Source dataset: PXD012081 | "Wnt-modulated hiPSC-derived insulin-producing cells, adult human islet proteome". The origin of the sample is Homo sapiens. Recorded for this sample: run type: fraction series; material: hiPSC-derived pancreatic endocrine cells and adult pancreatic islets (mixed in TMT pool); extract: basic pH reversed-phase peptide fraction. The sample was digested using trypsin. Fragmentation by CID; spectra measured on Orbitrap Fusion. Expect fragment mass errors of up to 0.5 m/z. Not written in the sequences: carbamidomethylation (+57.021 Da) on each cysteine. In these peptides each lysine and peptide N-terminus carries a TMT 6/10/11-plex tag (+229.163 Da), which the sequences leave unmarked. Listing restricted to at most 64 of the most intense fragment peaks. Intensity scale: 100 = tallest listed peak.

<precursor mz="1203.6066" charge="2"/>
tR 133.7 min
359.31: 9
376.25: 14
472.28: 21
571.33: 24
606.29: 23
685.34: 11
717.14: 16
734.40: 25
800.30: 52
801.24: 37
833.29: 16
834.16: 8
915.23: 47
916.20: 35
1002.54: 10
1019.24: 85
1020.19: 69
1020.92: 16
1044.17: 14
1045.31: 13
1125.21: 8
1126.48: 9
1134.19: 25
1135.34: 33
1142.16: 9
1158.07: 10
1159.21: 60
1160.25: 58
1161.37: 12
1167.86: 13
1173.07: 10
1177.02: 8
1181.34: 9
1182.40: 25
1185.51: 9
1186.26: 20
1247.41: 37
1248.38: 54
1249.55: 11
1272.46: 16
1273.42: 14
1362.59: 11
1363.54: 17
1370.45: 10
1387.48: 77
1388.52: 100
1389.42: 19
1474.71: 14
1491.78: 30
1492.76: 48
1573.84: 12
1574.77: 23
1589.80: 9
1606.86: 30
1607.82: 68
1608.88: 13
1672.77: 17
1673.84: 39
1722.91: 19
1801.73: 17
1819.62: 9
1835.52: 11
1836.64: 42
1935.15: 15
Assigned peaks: 376.25 [y1], 472.28 [b2], 571.33 [b3], 606.29 [y3], 685.34 [b4], 717.14 [y4-NH3], 734.40 [y4], 800.30 [b5], 833.29 [y5], 834.16 [y5 13C], 915.23 [b6], 916.20 [b6 13C], 1002.54 [y6-NH3], 1019.24 [y6], 1020.19 [y6 13C], 1044.17 [b7], 1159.21 [b8], 1247.41 [y8], 1272.46 [b9], 1273.42 [b9 13C], 1362.59 [y9], 1370.45 [b10-NH3], 1387.48 [b10], 1491.78 [y10], 1606.86 [y11], 1672.77 [b12], 1835.52 [y13]
Best hit: ELVNDDEDIDWVQTEK, probability 99%
PTMs: only the fixed ones; Chemical formula: C99[13C]8H166N22[15N]2O38; Bonds covered: 13 of 15; Protein match: Protein kinase C iota type (PRKCI, P41743); Species: Homo sapiens; Measured neutral mass: 2405.199 Da